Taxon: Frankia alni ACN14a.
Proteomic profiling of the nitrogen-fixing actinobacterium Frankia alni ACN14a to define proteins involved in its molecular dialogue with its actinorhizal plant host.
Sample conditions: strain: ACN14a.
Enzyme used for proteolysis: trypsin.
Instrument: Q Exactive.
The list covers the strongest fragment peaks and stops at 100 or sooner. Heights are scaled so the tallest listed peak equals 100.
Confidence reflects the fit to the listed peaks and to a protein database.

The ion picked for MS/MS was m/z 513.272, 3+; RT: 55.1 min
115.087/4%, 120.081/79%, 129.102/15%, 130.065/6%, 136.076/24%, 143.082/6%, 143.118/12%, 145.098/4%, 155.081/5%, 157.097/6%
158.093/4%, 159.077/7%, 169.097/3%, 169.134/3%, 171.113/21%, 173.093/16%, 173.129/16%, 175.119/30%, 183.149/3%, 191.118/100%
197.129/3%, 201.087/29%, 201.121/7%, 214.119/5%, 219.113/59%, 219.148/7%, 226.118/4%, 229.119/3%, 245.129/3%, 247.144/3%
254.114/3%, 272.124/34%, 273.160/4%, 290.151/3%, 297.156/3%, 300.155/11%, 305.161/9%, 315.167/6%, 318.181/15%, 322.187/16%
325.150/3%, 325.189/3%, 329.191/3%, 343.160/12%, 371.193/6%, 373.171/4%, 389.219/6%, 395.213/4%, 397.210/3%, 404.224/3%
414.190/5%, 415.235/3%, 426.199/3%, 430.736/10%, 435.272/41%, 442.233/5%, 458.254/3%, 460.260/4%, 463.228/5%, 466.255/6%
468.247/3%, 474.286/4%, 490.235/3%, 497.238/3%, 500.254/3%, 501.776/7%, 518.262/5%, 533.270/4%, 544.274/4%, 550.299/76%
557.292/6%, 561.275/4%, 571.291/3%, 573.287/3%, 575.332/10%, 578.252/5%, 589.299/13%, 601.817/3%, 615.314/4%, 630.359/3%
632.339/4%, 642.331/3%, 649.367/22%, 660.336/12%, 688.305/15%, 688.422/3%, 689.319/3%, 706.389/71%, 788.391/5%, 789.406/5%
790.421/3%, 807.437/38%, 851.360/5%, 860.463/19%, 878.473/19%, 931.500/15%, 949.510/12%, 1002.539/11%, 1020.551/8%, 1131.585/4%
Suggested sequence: AFVAEAAATGVDIFR
How sure: secure, 99%
Alternative assignments: none
Molecular formula: C70H108N18O21
Monoisotopic mass: 1536.7936 Da
Matched intensity: 82%
Bonds covered: 13 of 14
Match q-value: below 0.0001
Protein match: Pyruvate carboxylase (FRAAL0680, Q0RSV0)
Organism: Frankia alni
Marked peaks: 191.118 -> a2, 120.081 -> imm. F, 550.299 -> y4, 706.389 -> y6, 219.113 -> b2, 435.272 -> y3, 807.437 -> y7, 272.124 -> internal AEA, 175.119 -> y1, 201.087 -> internal AE, 649.367 -> y5, 171.113 -> internal VA, 878.473 -> y8, 860.463 -> y8-H2O, 173.093 -> internal AT, 322.187 -> y2, 931.500 -> y9-H2O, 318.181 -> b3, 129.102 -> internal GV-CO, 589.299 -> b6, 143.118 -> internal VA-CO, 343.160 -> internal AEAA, 949.510 -> y9, 660.336 -> b7, 300.155 -> internal VAE, 1002.539 -> y10-H2O, 430.736 -> y8-H2O^2+, 305.161 -> y2-NH3, 1020.551 -> y10, 501.776 -> y10-H2O^2+, 219.148 -> internal FV-CO, 159.077 -> internal TG, 371.193 -> internal VAEA, 389.219 -> b4, 143.082 -> internal AA, 466.255 -> y9-H2O^2+, 157.097 -> internal GV, 315.167 -> internal AAAT, 155.081 -> internal AT-H2O, 518.262 -> b5, 214.119 -> internal AAA, 533.270 -> y4-NH3, 1131.585 -> y11-H2O, 145.098 -> internal AT-CO, 158.093 -> y1-NH3, 115.087 -> internal AA-CO, 632.339 -> y5-NH3, 395.213 -> y7-H2O^2+, 373.171 -> internal TGVD, 247.144 -> internal FV, 254.114 -> internal AEA-H2O, 601.817 -> y12-H2O^2+, 325.189 -> y5^2+, 404.224 -> y7^2+, 642.331 -> b7-H2O, 229.119 -> internal DI, 571.291 -> b6-H2O, 500.254 -> b5-H2O